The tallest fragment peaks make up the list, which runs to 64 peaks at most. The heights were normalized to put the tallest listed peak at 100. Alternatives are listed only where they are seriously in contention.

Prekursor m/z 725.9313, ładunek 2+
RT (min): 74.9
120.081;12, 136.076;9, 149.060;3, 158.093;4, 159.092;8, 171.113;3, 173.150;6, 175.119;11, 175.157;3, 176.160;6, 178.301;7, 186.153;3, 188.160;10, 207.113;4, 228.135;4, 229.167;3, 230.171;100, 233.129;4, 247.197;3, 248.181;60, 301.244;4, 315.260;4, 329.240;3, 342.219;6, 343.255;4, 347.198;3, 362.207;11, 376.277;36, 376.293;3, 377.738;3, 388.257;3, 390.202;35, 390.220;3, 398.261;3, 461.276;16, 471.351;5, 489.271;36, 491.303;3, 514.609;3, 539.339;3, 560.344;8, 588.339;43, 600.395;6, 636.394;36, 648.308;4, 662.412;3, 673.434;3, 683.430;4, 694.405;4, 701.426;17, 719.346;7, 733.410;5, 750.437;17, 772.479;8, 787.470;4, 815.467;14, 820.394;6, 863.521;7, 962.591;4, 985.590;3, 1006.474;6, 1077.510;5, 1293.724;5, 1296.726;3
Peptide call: (tmt)-C(cam)VVINPYK(tmt) 99%
Modified residues: a TMT 6/10/11-plex tag on the N-terminus, carbamidomethylation on C1 and a TMT 6/10/11-plex tag on K8; Calculated mass: 1449.8420 Da; Cleavages seen: 7 of 7; Neutral mass: 1449.848 Da
Labelled peaks: immonium Y = 136.08, internal-IN = 228.14, cleaved tag = 230.17, a1+ = 362.21, y1+ = 376.28, b1+ = 390.20, a2+ = 461.28, b2+ = 489.27, y2+ = 539.34, a3+ = 560.34, b3+ = 588.34, y3+ = 636.39, a4+ = 673.43, b4+ = 701.43, y4-NH3+ = 733.41, y4+ = 750.44, a5+ = 787.47, b5+ = 815.47, y5+ = 863.52, y6+ = 962.59

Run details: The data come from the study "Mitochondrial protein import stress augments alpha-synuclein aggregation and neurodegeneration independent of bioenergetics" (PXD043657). Species: Mus musculus. Conditions of this sample: material: spinal cord, Triton X-100 insoluble fraction; extract: 0.5% Triton X-100 insoluble fraction. Proteins were subjected to digestion with trypsin. The instrument in this experiment was Orbitrap Fusion Lumos.